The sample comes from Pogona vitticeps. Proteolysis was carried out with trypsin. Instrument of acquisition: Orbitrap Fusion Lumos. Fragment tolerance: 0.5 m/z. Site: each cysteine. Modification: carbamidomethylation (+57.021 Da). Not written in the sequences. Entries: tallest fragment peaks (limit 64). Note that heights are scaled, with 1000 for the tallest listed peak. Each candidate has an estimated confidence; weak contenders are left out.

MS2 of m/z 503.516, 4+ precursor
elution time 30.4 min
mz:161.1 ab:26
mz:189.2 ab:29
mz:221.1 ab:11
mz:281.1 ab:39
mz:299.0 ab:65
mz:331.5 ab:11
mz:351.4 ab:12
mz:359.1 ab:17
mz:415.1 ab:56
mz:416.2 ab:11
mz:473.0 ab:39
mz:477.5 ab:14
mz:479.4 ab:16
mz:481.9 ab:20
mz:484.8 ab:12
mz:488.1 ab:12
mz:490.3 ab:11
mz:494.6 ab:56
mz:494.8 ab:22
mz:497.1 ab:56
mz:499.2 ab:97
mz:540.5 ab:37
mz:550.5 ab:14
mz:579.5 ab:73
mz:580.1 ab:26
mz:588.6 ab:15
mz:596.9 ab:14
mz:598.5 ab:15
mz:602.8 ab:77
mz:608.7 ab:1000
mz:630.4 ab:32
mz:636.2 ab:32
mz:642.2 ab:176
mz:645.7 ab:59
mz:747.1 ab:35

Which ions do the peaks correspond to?
540.5 [y9++]; 747.1 [y13++]; 579.5 [y15+++]; 608.7 [y16+++]; 642.2 [y17+++]; 189.2 [b2+]; 161.1 [a2+]; 499.2 [precursor-H2O++++]

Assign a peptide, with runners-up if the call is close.
STSSRPTSQSPSRHIQVR
Confidence: 99%

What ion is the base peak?
m/z 608.7 is y16+++: the last 16 residues (SSRPTSQSPSRHIQVR), charge 3+.

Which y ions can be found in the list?
y9, y13, y15, y16 and y17.

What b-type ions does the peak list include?
b2.

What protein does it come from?
Junctophilin (JPH2, A0A6J0SFH7), residues 540 to 557.